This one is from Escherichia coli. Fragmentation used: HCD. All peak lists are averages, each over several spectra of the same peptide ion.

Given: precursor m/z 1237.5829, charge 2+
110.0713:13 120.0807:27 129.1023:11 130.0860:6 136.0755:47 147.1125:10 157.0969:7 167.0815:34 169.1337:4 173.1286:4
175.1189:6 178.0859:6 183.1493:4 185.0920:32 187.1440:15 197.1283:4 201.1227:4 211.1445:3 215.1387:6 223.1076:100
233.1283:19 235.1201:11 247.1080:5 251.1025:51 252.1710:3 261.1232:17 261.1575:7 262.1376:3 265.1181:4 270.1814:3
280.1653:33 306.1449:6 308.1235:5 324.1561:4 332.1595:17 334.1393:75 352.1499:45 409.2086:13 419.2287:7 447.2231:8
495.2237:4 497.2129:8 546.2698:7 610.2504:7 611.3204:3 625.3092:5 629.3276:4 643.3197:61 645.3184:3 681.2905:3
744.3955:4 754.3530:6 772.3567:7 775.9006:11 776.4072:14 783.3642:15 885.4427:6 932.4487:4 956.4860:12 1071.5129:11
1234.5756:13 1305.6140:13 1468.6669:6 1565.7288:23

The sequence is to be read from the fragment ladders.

The neutral mass is 2473.151 Da for the 2+ precursor at m/z 1237.5829.

Series: y; read from: C-terminus; start: water plus a proton (19.018):
y1 147.1125: +128.0947 = K
y2 262.1376: +115.0251 = D
y3 409.2086: +147.0710 = F
y4 546.2698: +137.0612 = H
y5 643.3197: +97.0499 = P
y6 772.3567: +129.0370 = E
y7 885.4427: +113.0860 = L/I
y8 956.4860: +71.0433 = A
y9 1071.5129: +115.0269 = D
y10 1234.5756: +163.0627 = Y
y11 1305.6140: +71.0384 = A
y12 1468.6669: +163.0529 = Y
y13 1565.7288: +97.0619 = P
From: last y ion; to: whole peptide (MH+); difference: 908.43 = an unresolved gap

Sequence with mass gaps: <908.43>PYAYDALEPHFDK. L is written for L/I.

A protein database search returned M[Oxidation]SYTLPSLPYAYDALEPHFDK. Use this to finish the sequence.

M[Oxidation]SYTLPSL accounts for the 908.43 gap (calc. 908.431).
The peptide's calculated mass is 2473.151 Da.

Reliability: probable
Marked peaks:
110.0713,imm(H)
120.0807,imm(F)
129.1023,y(1)-H2O
130.0860,y(1)-NH3
136.0755,imm(Y)
147.1125,y(1)
262.1376,y(2)
332.1595,internal PYA
334.1393,b(3)-CH4SO
352.1499,internal SYT
409.2086,y(3)
495.2237,internal PYAY
497.2129,internal PHFD
546.2698,y(4)
610.2504,internal PYAYD
625.3092,y(5)-H2O
629.3276,internal PSLPYA
643.3197,y(5)
645.3184,b(6)-CH4SO
681.2905,internal PYAYDA
754.3530,y(6)-H2O
772.3567,y(6)
783.3642,y(13) 2+
885.4427,y(7)
956.4860,y(8)
1071.5129,y(9)
1234.5756,y(10)
1305.6140,y(11)
1468.6669,y(12)
1565.7288,y(13)